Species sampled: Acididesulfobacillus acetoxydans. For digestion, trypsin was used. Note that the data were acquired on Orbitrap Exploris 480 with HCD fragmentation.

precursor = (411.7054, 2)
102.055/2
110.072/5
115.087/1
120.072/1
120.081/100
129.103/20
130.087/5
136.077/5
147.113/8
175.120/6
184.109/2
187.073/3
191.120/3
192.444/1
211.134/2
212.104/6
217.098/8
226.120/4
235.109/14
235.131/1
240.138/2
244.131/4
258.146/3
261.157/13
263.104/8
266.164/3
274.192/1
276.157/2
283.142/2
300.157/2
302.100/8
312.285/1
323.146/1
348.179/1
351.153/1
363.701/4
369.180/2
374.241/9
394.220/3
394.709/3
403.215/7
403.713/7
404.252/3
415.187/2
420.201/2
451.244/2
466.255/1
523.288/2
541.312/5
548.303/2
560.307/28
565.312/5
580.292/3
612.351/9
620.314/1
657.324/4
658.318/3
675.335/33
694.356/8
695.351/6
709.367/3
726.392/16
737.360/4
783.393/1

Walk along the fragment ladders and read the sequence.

Precursor neutral mass is 821.396 Da (m/z 411.7054, charge state 2+).

Stepping through the y ions from the C-terminus, beginning from water plus a proton (19.018):
y1 147.113: +128.095 = K
y2 261.157: +114.044 = N
y3 374.241: +113.084 = L/I
y? 560.307: +186.066 = a gap, perhaps W, or A + D, or E + G
y? 675.335: +115.028 = D
What remains between the final y ion and the whole peptide (MH+)? 147.07 = F

From these steps alone: FD(186.066 Da)LNK. L is written for L/I.

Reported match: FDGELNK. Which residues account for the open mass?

The gap of 186.066 is GE, calculated 186.064.
Total: 821.392 Da calculated, 821.396 Da from the precursor.

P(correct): 98%
Annotation: 147.113 = y1 +K, 261.157 = y2 +N, 374.241 = y3 +L, 560.307 = y5 +GE, 675.335 = y6 +D, 263.104 = b2 +FD, 129.103 = y1-H2O, 130.087 = y1-NH3, 244.131 = y2-NH3, 657.324 = y6-H2O, 235.109 = a2, 187.073 = GE internal, 300.157 = GEL internal, 302.100 = DGE internal, 415.187 = DGEL internal, 102.055 = immonium E, 120.081 = immonium F